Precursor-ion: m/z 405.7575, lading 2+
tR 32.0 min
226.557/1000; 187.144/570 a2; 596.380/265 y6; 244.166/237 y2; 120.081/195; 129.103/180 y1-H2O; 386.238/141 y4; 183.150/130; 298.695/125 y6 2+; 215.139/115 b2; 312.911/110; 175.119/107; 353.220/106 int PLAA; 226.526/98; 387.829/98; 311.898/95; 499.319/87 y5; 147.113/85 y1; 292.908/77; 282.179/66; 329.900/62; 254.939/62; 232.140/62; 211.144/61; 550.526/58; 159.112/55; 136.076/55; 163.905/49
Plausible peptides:
* TLPLAAPK, 99%
Formula: C38H67N9O10 | Calculated monoisotopic mass: 809.5011 Da | Share of listed intensity explained: 44% | Cleavages seen: 5 of 7 | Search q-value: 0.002 | Observed mass: 809.500 Da | Order not shown by the fragments: T1-L2

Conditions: Origin (species): Fomitopsis pinicola. Enzyme used for proteolysis: trypsin. Spectrometer: Orbitrap Exploris 480.